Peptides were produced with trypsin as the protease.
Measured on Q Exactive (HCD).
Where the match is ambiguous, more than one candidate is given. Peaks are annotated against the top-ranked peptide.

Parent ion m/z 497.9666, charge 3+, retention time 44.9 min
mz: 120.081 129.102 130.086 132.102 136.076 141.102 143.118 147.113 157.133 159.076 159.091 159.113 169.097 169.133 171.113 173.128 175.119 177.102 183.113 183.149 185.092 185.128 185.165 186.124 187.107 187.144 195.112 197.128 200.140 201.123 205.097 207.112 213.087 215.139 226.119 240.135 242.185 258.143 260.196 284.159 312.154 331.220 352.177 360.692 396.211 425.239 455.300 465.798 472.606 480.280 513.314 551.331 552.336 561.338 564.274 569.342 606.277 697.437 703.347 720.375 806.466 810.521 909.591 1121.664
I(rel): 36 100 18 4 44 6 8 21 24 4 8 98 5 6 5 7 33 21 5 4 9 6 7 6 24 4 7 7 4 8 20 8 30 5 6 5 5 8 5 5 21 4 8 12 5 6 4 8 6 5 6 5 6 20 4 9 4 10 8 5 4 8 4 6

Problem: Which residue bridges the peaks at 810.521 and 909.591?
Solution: With a residue mass of 99.068, valine (V) matches the gap of 99.070.

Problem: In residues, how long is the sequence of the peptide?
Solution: It contains 14 residues.

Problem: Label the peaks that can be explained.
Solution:
- y1, 147.113
- y2, 260.196
- y5, 569.342
- y6, 697.437
- y7, 810.521
- y8, 909.591
- y8++, 455.300
- y10, 1121.664
- y10++, 561.338
- b2, 187.107
- b3, 258.143
- y1-H2O, 129.102
- y1-NH3, 130.086
- y2-H2O, 242.185
- y5-H2O, 551.331
- y10-H2O++, 552.336
- b2-H2O, 169.097
- b3-H2O, 240.135
- a2, 159.113
- PDV internal, 312.154
- IPDV internal, 425.239

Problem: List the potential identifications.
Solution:
1. SVAIPDVLKAHTIK	99%

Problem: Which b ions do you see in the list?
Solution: b2 and b3.

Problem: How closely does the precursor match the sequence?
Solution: Compared with the calculated m/z (497.9680), the error amounts to -2.7 ppm.

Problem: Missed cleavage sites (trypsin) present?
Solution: 1: after K9.

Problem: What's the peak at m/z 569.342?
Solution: m/z 569.342 corresponds to y5, i.e. the last 5 residues (AHTIK), charge 1+.